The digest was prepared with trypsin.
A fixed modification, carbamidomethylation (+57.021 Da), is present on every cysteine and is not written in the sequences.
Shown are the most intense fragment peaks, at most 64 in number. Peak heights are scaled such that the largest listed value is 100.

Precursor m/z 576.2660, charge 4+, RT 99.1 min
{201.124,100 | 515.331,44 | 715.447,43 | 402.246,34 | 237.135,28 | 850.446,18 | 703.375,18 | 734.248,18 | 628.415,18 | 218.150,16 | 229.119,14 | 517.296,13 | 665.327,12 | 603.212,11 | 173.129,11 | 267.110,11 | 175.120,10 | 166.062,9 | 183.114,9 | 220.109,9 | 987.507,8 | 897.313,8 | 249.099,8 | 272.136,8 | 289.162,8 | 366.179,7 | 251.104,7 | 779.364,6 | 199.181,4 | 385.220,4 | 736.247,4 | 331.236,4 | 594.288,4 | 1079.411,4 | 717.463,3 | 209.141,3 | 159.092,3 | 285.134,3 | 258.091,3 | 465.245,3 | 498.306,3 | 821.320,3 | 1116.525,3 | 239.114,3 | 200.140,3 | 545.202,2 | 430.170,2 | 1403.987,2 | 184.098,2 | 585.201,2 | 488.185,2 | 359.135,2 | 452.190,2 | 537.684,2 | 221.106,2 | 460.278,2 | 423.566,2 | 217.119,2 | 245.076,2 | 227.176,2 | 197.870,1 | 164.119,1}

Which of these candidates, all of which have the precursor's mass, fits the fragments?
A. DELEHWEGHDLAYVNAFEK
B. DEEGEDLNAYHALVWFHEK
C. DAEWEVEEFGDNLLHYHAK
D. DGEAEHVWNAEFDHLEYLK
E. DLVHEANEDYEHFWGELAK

The answer is DLVHEANEDYEHFWGELAK, option E. A count of matched b and y ions gives 1 for A, 1 for B, 1 for C, 0 for D and 12 for E.

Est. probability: 0.99
Ions assigned: {"y2 +AK": 218.150, "y3 +L": 331.236, "y4 +E": 460.278, "y5 +G": 517.296, "y6 +W": 703.375, "y7 +F": 850.446, "y8 +H": 987.507, "b2 +DL": 229.119, "b4 +VH": 465.245, "b5 +E": 594.288, "b6 +A": 665.327, "b7 +N": 779.364, "y2-H2O": 200.140, "a2": 201.124, "internal-VHE": 366.179, "internal-YEH": 430.170, "internal-HEAN": 452.190, "internal-DYEH": 545.202, "Imm-W": 159.092}
Probable co-eluting peptide: MPCTEDYLSLILNR (3+, m/z 575.62): y1 175.120, y2 289.162, y3 402.246, y4 515.331, y5 628.415, y6 715.447, b6 734.248, b7 897.313